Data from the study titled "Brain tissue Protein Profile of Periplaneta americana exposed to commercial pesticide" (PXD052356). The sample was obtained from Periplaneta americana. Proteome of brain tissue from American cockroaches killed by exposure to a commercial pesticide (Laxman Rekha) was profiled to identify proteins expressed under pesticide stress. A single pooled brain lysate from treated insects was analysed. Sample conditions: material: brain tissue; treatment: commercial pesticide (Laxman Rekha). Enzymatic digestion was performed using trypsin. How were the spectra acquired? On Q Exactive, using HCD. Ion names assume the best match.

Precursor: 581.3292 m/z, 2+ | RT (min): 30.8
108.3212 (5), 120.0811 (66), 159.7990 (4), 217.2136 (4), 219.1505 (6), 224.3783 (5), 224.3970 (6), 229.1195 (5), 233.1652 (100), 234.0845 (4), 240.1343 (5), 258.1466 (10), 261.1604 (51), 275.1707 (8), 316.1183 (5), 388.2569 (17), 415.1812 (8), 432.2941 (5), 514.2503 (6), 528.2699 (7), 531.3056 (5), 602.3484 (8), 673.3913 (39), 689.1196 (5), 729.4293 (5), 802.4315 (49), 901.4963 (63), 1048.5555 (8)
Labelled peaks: y2 275.1707 | y3 388.2569 | y5 602.3484 | y6 673.3913 | y7 802.4315 | y8 901.4963 | y9 1048.5555 | b2 261.1604 | y2-17 258.1466 | a2 233.1652 | int VE 229.1195 | int VEAD 415.1812 | immonium F 120.0811
Putative IDs: {"LFVEADVIQK": "high, 99%"}
PTMs: none; Formula: C54H88N12O16; Precursor error: -0.2 ppm; Intensity explained: 85%; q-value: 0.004; Protein match: Hexamerin (ANN_14361, A0ABQ8SW43); Measured neutral mass: 1160.644 Da; Cleavage: one end was not made by the enzyme; Order not shown by the fragments: D6-V7, Q9-K10